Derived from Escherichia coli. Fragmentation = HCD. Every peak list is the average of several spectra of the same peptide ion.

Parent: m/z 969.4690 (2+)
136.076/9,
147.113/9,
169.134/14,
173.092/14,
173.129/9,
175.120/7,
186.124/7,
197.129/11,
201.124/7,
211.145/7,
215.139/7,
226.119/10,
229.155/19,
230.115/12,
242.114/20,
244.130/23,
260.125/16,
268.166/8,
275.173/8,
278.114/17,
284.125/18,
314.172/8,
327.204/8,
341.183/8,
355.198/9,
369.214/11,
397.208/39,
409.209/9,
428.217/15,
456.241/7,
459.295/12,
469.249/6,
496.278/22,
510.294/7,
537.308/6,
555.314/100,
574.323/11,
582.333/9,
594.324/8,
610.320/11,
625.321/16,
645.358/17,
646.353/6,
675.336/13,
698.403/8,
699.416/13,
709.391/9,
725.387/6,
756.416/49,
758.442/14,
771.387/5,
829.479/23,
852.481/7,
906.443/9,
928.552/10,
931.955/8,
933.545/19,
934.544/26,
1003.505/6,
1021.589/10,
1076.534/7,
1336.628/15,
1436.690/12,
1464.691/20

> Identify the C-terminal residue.
Lysine, symbol K.

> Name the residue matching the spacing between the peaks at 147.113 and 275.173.
It works out to 128.060, which fits glutamine (Q) (residue mass 128.059).

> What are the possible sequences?
TASITGAC[+305.0682]VALADALQK
Confidence: 99%

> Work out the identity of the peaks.
y1 (147.113), y2 (275.173), y4 (459.295), y5 (574.323), y6 (645.358), y7 (758.442), y8 (829.479), y9 (928.552), y10 (1336.628), y12 (1464.691), b2 (173.092), b3 (260.125), b3-H2O (242.114), b4-H2O (355.198), b5-H2O (456.241), int(TGA) (230.115), int(DALQ) (428.217), y6 iso1 (646.353)

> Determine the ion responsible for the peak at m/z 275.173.
m/z 275.173 is y2: the last 2 residues (QK), charge 1+.

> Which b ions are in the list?
b2 and b3.